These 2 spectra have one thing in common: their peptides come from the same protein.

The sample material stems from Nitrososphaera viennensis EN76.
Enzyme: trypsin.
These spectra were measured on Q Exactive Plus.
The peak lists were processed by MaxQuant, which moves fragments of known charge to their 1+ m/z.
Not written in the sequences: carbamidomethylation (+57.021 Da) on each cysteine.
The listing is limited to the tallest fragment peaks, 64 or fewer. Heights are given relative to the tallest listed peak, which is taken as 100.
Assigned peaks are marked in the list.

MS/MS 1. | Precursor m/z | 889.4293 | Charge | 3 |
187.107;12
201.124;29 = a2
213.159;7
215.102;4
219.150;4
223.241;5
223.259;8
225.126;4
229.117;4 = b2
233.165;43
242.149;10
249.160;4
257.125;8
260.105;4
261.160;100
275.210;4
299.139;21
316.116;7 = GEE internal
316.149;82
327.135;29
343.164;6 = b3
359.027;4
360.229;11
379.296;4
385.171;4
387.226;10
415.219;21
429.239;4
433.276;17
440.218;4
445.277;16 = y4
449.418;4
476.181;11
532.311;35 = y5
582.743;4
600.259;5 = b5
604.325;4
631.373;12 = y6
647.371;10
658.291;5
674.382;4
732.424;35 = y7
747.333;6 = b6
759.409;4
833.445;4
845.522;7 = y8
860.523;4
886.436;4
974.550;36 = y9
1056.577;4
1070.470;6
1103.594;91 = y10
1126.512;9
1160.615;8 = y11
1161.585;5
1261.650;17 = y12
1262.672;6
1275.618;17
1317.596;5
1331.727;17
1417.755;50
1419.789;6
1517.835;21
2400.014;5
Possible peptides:
#1 IDNEQFSDNTLQTGEELTVSGQLK | high

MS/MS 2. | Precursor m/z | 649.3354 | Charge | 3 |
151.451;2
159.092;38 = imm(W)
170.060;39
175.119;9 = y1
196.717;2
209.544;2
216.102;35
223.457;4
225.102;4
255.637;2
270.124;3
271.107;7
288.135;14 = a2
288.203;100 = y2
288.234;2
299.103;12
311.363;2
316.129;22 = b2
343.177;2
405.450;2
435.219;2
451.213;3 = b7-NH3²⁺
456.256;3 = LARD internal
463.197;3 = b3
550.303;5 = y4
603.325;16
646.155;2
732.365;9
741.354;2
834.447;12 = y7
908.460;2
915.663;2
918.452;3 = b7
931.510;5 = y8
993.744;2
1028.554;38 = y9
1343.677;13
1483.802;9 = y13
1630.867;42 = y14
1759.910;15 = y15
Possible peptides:
#1 WEFLARDPPGNIFDIR | high

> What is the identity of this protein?
Ammonia monooxygenase subunit B (amoB, A0A060HVN7).

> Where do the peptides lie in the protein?
IDNEQFSDNTLQTGEELTVSGQLK (44-67), WEFLARDPPGNIFDIR (91-106).

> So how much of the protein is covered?
22% (40 of 185 residues).